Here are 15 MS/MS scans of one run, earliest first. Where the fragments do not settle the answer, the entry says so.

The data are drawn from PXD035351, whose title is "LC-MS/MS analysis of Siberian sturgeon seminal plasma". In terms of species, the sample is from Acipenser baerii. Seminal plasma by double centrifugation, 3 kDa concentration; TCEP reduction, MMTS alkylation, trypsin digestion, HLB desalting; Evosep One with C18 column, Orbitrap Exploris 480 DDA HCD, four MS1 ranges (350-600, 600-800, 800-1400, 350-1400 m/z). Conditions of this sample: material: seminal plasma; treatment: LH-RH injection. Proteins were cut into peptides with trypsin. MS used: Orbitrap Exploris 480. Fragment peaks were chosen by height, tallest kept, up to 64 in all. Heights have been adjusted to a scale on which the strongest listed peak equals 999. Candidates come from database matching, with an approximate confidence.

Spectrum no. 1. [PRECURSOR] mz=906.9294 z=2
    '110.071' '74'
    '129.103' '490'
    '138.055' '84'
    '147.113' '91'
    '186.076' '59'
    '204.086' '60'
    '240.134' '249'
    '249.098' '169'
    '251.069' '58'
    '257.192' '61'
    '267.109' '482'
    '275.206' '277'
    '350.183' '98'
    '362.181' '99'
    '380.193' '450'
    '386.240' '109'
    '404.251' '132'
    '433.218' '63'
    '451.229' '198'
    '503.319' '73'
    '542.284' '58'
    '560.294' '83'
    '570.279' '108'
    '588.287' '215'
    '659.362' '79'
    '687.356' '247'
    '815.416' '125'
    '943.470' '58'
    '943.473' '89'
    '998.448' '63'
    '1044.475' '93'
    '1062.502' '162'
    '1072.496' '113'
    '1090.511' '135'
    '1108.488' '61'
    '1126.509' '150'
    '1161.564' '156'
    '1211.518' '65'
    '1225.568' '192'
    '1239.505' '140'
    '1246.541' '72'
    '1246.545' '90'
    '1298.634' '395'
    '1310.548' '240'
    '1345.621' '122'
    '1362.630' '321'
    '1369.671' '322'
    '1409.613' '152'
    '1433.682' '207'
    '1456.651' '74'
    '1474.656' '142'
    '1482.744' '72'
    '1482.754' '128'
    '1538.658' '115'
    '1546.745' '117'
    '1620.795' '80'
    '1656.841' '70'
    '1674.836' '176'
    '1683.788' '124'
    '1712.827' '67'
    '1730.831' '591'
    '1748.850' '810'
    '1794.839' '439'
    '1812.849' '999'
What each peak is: -
What it could be: no reliable match

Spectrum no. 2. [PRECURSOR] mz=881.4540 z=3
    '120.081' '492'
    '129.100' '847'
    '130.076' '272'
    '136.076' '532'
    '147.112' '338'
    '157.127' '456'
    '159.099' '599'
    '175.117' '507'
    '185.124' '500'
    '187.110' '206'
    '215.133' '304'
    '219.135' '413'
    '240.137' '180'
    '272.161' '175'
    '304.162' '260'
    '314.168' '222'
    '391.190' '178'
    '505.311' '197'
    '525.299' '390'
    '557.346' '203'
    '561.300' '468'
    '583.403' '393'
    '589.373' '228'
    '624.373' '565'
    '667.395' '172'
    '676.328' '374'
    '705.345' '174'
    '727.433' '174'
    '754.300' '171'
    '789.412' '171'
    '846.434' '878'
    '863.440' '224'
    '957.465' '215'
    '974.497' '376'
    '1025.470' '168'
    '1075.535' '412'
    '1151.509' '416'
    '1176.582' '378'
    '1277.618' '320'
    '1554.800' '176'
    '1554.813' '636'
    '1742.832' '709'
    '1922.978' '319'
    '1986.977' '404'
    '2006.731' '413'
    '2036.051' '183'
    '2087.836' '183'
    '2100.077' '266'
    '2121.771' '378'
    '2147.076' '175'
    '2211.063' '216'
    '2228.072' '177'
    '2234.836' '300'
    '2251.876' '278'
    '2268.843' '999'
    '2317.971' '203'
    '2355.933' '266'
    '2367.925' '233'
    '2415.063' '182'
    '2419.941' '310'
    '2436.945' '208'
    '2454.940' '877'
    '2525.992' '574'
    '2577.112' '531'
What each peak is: y1 = 175.117 | b3 = 314.168 | y5 = 557.346 | y7 = 727.433 | b17++ = 957.465 | y14 = 1554.813 | y18-CH4SO = 1922.978 | y18 = 1986.977 | y19 = 2100.077 | y20-NH3 = 2211.063
What it could be: {"ELAVQLGM(ox)LDPDEKDKDGIPLTAR picked at isotope +2": "tentative"}

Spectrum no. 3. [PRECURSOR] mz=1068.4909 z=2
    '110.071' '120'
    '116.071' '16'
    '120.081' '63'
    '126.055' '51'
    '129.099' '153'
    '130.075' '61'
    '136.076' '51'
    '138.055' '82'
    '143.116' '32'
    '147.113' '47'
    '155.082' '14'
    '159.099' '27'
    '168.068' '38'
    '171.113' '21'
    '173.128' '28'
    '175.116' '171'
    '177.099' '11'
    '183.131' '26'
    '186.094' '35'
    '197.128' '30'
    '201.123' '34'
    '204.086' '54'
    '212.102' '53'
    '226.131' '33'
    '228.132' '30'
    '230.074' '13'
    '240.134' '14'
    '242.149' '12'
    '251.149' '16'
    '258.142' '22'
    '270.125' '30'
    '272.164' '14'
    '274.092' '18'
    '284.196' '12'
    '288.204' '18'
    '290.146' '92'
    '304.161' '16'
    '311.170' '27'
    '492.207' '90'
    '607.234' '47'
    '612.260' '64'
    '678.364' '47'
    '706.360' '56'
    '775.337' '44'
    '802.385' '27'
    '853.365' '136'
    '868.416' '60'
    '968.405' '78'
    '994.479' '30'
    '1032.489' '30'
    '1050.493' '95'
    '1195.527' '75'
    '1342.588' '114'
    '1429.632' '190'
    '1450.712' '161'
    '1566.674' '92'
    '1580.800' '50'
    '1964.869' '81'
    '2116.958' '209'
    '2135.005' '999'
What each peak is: H immonium = 110.071 | F immonium = 120.081 | a2 = 143.116 | b2 = 171.113 | y1 = 175.116 | b3 = 284.196 | y2 = 290.146 | y4 = 492.207 | y5 = 607.234 | a7 = 678.364 | b7 = 706.360 | y13-NH3++ = 775.337 | y7 = 853.365 | y8 = 968.405 | b10-H2O = 1050.493 | y10 = 1195.527 | y11 = 1342.588 | y12 = 1429.632 | y13 = 1566.674 | y17 = 1964.869
What it could be: {"GILNNGHSFQVDFVDSDDR picked at isotope +1": "confident"}

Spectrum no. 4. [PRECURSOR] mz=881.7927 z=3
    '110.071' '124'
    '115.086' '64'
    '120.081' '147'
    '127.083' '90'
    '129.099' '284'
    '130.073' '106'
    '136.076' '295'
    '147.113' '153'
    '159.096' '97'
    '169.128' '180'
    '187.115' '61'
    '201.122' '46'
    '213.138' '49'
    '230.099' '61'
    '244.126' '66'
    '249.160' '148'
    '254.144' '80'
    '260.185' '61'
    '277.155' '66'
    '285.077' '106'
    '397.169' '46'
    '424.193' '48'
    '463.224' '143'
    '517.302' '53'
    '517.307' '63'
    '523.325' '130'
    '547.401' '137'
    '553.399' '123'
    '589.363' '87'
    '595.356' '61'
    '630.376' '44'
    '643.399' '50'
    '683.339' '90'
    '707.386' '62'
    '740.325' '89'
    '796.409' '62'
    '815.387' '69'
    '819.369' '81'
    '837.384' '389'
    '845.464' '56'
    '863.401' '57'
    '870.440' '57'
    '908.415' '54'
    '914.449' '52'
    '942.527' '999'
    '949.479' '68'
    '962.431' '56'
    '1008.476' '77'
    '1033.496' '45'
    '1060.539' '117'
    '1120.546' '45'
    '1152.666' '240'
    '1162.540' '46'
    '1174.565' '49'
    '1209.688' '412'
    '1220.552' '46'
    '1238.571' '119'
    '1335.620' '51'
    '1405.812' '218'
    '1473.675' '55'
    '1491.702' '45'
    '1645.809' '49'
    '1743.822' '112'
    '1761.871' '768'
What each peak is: Y immonium = 136.076 | y1 = 147.113 | a2 = 249.160 | b2 = 277.155 | b3 = 424.193 | y4 = 517.302 | y5 = 630.376 | internal PNTLQE = 683.339 | y7 = 845.464 | y8 = 942.527 | b8 = 1008.476 | y10 = 1152.666 | y11 = 1209.688 | b10-H2O = 1220.552 | b10 = 1238.571 | b11 = 1335.620 | y13 = 1405.812 | b13-H2O = 1473.675 | b13 = 1491.702
What it could be: {"LYM(ox)NNN(deam)KLTEPVGPLPNTLQELK": "doubtful", "LYM(ox)NN(deam)NKLTEPVGPLPNTLQELK": "doubtful", "LYM(ox)N(deam)NNKLTEPVGPLPNTLQELK": "doubtful"}

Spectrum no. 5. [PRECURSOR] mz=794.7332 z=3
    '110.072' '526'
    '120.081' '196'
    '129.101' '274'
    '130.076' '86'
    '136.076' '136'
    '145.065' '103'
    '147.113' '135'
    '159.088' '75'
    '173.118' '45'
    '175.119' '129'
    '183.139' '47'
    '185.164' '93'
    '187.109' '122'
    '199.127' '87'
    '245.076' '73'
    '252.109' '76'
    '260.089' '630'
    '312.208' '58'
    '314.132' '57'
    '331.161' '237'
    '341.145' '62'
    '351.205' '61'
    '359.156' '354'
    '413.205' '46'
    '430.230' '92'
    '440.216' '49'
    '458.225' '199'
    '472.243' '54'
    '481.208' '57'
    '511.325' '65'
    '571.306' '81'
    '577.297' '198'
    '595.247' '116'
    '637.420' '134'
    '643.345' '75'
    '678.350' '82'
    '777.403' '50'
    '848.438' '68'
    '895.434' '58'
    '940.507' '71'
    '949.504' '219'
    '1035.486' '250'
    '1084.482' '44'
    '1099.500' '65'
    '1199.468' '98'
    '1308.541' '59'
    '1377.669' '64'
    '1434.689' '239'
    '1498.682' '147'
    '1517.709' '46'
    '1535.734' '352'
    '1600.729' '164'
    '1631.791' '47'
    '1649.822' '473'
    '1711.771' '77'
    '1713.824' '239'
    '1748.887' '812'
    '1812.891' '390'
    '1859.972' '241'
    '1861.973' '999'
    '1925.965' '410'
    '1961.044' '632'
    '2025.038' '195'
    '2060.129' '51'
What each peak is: Y immonium = 136.076 | y1 = 175.119 | b3 = 260.089 | a4 = 331.161 | b4-H2O = 341.145 | b4 = 359.156 | a5 = 430.230 | b5-H2O = 440.216 | b5 = 458.225 | b6 = 571.306 | y10 = 1099.500 | y13 = 1498.682 | b18 = 1861.973
What it could be: {"SGDVVIVLTGWRP(ox)GSGYTNTMR": "doubtful", "SGDVVIVLTGWRPGSGYTNTM(ox)R": "doubtful"}

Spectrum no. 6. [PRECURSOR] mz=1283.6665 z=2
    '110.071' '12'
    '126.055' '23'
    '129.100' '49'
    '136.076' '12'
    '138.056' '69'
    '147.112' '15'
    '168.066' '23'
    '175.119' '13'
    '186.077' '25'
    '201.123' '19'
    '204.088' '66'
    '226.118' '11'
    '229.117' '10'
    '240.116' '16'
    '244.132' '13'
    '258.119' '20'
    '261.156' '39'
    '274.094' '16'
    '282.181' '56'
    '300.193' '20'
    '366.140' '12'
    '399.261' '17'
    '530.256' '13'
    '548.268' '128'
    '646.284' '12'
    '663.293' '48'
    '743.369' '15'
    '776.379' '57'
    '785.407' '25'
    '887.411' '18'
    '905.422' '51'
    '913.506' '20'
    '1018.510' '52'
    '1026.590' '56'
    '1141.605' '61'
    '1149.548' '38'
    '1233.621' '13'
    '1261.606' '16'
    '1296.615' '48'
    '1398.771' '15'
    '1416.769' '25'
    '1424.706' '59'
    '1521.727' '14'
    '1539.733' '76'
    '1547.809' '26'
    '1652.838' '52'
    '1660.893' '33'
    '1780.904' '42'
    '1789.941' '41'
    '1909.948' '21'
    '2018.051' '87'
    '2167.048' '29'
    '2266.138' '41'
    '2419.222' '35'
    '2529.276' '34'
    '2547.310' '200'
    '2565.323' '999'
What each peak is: y1 = 147.112 | b2 = 201.123 | internal VE = 229.117 | y2-NH3 = 244.132 | y2 = 261.156 | b3-H2O = 282.181 | b3 = 300.193 | b4 = 399.261 | y5-H2O = 530.256 | y5 = 548.268 | y6 = 663.293 | y7 = 776.379 | b7 = 785.407 | y8-H2O = 887.411 | y8 = 905.422 | b8 = 913.506 | y9 = 1018.510 | b9 = 1026.590 | b10 = 1141.605 | y10 = 1149.548 | y11 = 1296.615 | b12-H2O = 1398.771 | b12 = 1416.769 | y12 = 1424.706 | y13-H2O = 1521.727 | y13 = 1539.733 | b13 = 1547.809 | y14 = 1652.838 | b14 = 1660.893 | y15 = 1780.904 | b15 = 1789.941 | y16 = 1909.948 | b17 = 2018.051 | y18 = 2167.048 | y19 = 2266.138 | b21 = 2419.222 | precursor = 2565.323
What it could be: {"LSVVEQEKIDKFMLELDGTENK picked at isotope +1": "confident"}

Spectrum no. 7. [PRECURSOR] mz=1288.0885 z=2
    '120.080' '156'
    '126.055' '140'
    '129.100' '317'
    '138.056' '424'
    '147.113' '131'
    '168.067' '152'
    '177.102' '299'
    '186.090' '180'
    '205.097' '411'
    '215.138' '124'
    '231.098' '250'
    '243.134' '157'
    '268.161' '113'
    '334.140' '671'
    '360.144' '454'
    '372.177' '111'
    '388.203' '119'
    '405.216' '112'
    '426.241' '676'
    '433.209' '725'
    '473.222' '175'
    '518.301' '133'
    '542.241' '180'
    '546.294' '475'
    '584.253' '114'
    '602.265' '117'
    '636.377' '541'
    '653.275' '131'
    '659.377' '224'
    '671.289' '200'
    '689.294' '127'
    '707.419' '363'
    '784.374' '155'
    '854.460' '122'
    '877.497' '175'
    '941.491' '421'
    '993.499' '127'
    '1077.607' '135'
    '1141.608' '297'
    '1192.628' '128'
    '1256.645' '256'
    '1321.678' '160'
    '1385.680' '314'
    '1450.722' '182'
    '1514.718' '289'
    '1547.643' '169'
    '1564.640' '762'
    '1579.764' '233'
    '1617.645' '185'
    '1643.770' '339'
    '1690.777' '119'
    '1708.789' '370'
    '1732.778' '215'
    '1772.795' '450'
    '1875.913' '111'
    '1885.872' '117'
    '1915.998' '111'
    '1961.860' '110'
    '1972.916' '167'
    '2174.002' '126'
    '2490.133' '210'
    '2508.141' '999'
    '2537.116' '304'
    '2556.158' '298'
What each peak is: b2 = 231.098 | b3 = 360.144 | internal EEL = 372.177 | y4 = 426.241 | b4 = 473.222 | b5-H2O = 584.253 | b5 = 602.265 | y6 = 636.377 | b6-H2O = 671.289 | b6 = 689.294 | y7 = 707.419 | b7-H2O = 784.374 | y8 = 854.460 | y9 = 941.491 | y11-CH4SO = 1077.607 | y11 = 1141.608 | y12-CH4SO = 1192.628 | y12 = 1256.645 | y13-CH4SO = 1321.678 | y13 = 1385.680 | y14-CH4SO = 1450.722 | y14 = 1514.718 | y15-CH4SO = 1579.764 | y15 = 1643.770 | y16 = 1772.795 | y17 = 1885.872 | y18 = 1972.916
What it could be: {"TEELESIEEEEDSLSM(ox)APLPGPR picked at isotope +1": "confident"}

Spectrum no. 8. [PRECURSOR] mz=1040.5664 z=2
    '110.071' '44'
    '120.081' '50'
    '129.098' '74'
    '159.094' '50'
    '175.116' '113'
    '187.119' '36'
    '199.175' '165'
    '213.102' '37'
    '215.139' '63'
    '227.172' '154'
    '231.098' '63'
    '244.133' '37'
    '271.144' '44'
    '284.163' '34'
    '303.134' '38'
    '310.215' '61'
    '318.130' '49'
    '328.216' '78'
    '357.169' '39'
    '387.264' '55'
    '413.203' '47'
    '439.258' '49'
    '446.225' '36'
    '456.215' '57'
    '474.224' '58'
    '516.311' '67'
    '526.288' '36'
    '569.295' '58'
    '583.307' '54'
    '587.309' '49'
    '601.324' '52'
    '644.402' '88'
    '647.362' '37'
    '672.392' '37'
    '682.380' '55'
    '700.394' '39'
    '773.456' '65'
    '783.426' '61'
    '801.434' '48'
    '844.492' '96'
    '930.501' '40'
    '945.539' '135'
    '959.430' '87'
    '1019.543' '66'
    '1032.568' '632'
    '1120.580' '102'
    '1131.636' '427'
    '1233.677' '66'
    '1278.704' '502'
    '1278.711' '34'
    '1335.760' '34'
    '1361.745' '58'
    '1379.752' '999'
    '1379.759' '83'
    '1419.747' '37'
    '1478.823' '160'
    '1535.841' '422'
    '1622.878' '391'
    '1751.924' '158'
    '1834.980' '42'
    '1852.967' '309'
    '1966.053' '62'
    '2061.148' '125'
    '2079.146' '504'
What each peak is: F immonium = 120.081 | y1 = 175.116 | internal LT = 215.139 | b2 = 227.172 | internal TE = 231.098 | b3-H2O = 310.215 | internal TES = 318.130 | y3 = 387.264 | b4-H2O = 439.258 | y4 = 516.311 | b5-H2O = 526.288 | b6-H2O = 583.307 | b6 = 601.324 | y5 = 644.402 | a7 = 672.392 | b7-H2O = 682.380 | b7 = 700.394 | y6 = 773.456 | b8-H2O = 783.426 | b8 = 801.434 | y7 = 844.492 | b9-H2O = 930.501 | y8 = 945.539 | y9 = 1032.568 | y10 = 1131.636 | y11 = 1278.704 | y12-H2O = 1361.745 | y12 = 1379.752 | y13 = 1478.823 | y14 = 1535.841 | y15 = 1622.878 | y16 = 1751.924 | y17-H2O = 1834.980 | y17 = 1852.967 | y18 = 1966.053 | precursor = 2079.146
What it could be: {"ILTESGVTFVSTAEKEIVR picked at isotope +1": "confident"}

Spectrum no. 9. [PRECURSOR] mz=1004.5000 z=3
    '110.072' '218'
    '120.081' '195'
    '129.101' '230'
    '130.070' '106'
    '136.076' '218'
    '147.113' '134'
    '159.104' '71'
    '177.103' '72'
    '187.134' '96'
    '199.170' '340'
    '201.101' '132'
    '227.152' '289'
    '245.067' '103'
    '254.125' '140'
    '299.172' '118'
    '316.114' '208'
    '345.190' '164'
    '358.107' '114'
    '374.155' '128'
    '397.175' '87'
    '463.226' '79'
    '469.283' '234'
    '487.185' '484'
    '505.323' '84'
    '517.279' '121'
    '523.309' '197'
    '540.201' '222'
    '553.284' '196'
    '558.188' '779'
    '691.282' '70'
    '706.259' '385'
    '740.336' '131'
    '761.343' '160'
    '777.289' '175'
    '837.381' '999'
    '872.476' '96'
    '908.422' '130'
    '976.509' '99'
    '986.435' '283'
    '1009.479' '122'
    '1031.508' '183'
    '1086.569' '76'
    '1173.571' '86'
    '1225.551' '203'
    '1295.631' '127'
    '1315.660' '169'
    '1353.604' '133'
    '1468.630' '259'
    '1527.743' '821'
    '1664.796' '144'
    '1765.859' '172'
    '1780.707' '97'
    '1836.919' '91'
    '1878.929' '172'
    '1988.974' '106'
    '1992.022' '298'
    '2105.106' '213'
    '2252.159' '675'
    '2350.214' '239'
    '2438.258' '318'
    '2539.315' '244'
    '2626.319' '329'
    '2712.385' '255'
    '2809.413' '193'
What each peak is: H immonium = 110.072 | F immonium = 120.081 | y9 = 1031.508 | y12 = 1315.660 | y14 = 1527.743 | y15 = 1664.796 | y16 = 1765.859 | y17 = 1878.929 | y18 = 1992.022 | y19 = 2105.106 | y20 = 2252.159 | y22 = 2438.258 | y23 = 2539.315 | y24 = 2626.319
What it could be: {"EAPSSTSVFILITHPDGQVSLQSEPSQR picked at isotope +1": "fairly confident"}

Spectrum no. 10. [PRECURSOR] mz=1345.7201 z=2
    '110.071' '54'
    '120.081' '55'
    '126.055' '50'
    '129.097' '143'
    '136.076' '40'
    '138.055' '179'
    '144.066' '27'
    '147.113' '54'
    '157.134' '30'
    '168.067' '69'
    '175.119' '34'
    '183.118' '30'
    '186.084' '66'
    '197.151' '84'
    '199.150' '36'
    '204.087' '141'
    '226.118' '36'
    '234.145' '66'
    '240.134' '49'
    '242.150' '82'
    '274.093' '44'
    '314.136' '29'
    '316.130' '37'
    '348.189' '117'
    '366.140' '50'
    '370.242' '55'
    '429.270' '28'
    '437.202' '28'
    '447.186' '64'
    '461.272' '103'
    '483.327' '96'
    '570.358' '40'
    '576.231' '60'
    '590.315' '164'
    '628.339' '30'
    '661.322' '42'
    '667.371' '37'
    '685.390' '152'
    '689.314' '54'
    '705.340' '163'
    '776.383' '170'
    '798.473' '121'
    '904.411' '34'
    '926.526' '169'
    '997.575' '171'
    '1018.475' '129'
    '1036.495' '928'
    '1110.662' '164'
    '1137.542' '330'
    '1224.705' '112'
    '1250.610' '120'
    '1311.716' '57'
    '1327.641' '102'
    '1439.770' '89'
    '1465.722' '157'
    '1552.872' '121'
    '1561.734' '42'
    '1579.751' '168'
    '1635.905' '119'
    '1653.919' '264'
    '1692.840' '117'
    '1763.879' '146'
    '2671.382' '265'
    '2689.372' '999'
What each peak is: Y immonium = 136.076 | y1 = 147.113 | y2 = 234.145 | b2-NH3 = 240.134 | internal QL = 242.150 | y3 = 348.189 | b3 = 370.242 | internal PYAD = 447.186 | y4 = 461.272 | b4 = 483.327 | b5 = 570.358 | internal PYADE = 576.231 | y5 = 590.315 | b6-H2O = 667.371 | b6 = 685.390 | internal PYADEL = 689.314 | y6 = 705.340 | y7 = 776.383 | b7 = 798.473 | b8 = 926.526 | b9 = 997.575 | y9-H2O = 1018.475 | y9 = 1036.495 | b10 = 1110.662 | y10 = 1137.542 | b11 = 1224.705 | y11 = 1250.610 | b12 = 1311.716 | b13 = 1439.770 | y13 = 1465.722 | b14 = 1552.872 | y14-H2O = 1561.734 | y14 = 1579.751 | b15-H2O = 1635.905 | b15 = 1653.919 | y15 = 1692.840 | y16 = 1763.879
What it could be: {"KQLLSDLQALNSQLTPYADELNSK picked at isotope +1": "confident"}

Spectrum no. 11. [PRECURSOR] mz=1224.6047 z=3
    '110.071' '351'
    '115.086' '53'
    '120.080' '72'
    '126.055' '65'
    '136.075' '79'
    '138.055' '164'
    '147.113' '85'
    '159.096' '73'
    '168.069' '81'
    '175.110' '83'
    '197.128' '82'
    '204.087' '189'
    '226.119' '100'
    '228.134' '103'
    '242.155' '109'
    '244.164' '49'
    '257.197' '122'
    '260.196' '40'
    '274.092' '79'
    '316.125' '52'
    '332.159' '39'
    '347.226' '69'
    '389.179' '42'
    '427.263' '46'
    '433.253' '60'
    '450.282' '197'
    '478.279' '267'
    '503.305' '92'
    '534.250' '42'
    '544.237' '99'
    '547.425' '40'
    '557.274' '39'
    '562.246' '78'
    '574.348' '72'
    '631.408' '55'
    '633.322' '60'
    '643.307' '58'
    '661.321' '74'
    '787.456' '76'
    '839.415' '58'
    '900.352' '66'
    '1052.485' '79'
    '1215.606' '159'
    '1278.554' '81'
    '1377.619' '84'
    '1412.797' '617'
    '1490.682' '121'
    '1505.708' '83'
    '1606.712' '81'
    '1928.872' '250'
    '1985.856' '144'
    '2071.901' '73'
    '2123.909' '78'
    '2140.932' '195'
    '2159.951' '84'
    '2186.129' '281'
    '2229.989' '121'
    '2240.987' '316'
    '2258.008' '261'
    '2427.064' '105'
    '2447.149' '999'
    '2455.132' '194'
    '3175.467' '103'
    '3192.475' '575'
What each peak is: H immonium = 110.071 | y1 = 147.113 | b2 = 228.134 | y2 = 260.196 | y3 = 347.226 | a4 = 450.282 | b4 = 478.279 | y6 = 574.348 | y8 = 787.456 | b11 = 1278.554 | b12 = 1377.619 | y14 = 1412.797 | b13 = 1490.682 | b18 = 1985.856 | b20 = 2159.951 | b21-H2O = 2240.987 | b23 = 2455.132 | y31-H2O = 3175.467
What it could be: {"LNLHPSSC(mmts)HGWVIGEHGDSSVPVWSGVNVAGVSLK picked at isotope +1": "fairly confident"}

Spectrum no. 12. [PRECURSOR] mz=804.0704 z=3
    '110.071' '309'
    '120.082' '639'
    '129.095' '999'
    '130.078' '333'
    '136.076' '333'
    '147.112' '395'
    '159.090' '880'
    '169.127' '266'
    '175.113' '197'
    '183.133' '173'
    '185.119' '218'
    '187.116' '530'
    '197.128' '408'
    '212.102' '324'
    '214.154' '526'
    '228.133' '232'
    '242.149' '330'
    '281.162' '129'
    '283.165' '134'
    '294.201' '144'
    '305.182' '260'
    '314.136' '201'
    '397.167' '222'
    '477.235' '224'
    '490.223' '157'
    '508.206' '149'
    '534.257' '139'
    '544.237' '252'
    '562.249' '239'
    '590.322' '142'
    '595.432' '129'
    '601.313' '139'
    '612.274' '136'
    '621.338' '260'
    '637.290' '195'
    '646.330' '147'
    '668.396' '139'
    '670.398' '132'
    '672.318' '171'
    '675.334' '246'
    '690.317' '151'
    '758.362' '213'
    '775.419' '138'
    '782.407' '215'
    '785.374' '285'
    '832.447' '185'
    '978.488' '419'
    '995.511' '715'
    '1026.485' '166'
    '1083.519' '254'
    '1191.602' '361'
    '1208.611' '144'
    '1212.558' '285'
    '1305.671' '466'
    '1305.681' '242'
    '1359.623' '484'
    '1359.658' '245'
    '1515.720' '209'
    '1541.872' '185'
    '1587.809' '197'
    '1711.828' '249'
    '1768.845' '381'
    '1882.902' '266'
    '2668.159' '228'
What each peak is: F immonium = 120.082 | Y immonium = 136.076 | y1 = 147.112 | W immonium = 159.090 | a2 = 214.154 | b2 = 242.149 | y3 = 305.182 | y6-NH3 = 637.290 | y13++ = 758.362 | y7 = 782.407 | b17++ = 995.511 | y18-NH3++ = 1026.485 | y9 = 1083.519 | y10 = 1212.558 | y11 = 1359.623 | y13 = 1515.720 | y15 = 1711.828 | y16 = 1768.845 | y17 = 1882.902
What it could be: {"QIVWNGPVGVFEWDKYAN(deam)GTK picked at isotope +1": "leaning", "QIVWN(deam)GPVGVFEWDKYAN(deam)GTK": "doubtful"}

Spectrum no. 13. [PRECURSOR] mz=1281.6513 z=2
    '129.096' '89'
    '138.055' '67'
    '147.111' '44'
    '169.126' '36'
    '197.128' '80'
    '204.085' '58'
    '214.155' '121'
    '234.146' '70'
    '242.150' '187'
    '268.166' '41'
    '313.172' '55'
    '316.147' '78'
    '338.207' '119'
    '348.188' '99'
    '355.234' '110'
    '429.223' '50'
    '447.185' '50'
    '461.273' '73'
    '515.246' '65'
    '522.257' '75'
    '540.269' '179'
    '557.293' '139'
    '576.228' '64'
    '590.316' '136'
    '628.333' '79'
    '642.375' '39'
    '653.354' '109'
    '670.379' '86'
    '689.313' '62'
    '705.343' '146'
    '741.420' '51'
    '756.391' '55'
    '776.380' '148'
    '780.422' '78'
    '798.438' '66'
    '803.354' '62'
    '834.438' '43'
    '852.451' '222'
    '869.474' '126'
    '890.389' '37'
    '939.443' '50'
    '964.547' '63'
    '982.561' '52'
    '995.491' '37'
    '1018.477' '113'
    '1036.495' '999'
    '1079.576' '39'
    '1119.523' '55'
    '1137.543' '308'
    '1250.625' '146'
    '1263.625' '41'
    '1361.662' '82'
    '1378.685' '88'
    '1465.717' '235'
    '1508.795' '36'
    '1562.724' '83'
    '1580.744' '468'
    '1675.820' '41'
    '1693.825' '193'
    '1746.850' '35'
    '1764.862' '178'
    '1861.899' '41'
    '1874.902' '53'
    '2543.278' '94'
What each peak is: y1 = 147.111 | a2 = 214.155 | y2 = 234.146 | b2 = 242.150 | b3-NH3 = 338.207 | y3 = 348.188 | b3 = 355.234 | internal PYAD = 447.185 | y4 = 461.273 | b5-NH3 = 540.269 | b5 = 557.293 | internal PYADE = 576.228 | y5 = 590.316 | b6-NH3 = 653.354 | b6 = 670.379 | internal PYADEL = 689.313 | y6 = 705.343 | y7 = 776.380 | b7-H2O = 780.422 | b7 = 798.438 | b8-NH3 = 852.451 | b8 = 869.474 | y8 = 939.443 | b9-H2O = 964.547 | b9 = 982.561 | y9-H2O = 1018.477 | y9 = 1036.495 | b10-H2O = 1079.576 | y10-H2O = 1119.523 | y10 = 1137.543 | y11 = 1250.625 | y12-NH3 = 1361.662 | y12 = 1378.685 | y13 = 1465.717 | b14-H2O = 1508.795 | y14-H2O = 1562.724 | y14 = 1580.744 | y15-H2O = 1675.820 | y15 = 1693.825 | y16-H2O = 1746.850 | y16 = 1764.862 | y17-H2O = 1874.902
What it could be: {"QLLSDLQALN(deam)SQLTPYADELNSK": "confident"}

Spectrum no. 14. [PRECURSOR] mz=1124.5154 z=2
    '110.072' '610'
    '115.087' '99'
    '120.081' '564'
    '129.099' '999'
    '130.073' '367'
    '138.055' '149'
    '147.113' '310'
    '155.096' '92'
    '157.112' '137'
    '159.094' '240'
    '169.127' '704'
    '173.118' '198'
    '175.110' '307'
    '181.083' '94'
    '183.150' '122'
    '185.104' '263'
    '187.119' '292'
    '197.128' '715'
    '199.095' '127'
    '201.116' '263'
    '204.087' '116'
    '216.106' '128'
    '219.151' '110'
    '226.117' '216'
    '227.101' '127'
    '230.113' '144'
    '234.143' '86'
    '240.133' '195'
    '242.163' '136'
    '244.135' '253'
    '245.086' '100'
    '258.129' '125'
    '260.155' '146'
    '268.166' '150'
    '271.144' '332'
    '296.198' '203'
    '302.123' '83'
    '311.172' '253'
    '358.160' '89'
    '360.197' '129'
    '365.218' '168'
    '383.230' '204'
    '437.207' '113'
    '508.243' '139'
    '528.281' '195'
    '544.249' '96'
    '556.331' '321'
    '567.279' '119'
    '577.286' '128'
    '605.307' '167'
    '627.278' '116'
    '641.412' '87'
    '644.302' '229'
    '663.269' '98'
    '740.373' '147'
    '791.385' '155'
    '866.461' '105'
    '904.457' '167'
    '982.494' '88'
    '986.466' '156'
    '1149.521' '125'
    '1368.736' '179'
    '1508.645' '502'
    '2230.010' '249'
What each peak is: F immonium = 120.081 | y1 = 147.113 | W immonium = 159.094 | b2 = 197.128 | b3 = 296.198 | internal IED = 358.160 | b4-H2O = 365.218 | b4 = 383.230 | y5 = 605.307 | y6 = 791.385 | y12 = 1508.645
What it could be: {"PVVSIEDPFDQDDWGNWTK": "fairly confident"}

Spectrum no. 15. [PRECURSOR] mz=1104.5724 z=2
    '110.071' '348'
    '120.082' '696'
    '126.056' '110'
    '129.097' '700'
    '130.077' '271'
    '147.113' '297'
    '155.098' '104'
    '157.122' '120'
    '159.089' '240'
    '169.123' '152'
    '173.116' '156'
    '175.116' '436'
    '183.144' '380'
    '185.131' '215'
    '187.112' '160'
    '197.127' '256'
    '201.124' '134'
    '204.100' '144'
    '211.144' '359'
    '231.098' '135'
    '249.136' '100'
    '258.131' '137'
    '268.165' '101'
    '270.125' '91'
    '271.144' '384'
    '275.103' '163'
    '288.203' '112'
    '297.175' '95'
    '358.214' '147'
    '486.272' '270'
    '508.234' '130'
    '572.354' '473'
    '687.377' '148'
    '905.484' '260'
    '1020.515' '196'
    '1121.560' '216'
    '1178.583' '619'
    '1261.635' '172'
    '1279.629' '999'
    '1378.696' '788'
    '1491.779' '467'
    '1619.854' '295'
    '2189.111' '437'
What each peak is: F immonium = 120.082 | y1 = 175.116 | internal VT = 201.124 | internal PL = 211.144 | b2 = 231.098 | y2 = 288.203 | internal PLF = 358.214 | internal PLFQ = 486.272 | y5 = 572.354 | y6 = 687.377 | y8 = 905.484 | y9 = 1020.515 | y10 = 1121.560 | y11 = 1178.583 | y12 = 1279.629 | y13 = 1378.696 | y14 = 1491.779 | y15 = 1619.854
What it could be: {"TEPLFQLVTGTDFAN(deam)GNLIR picked at isotope +1": "fairly confident"}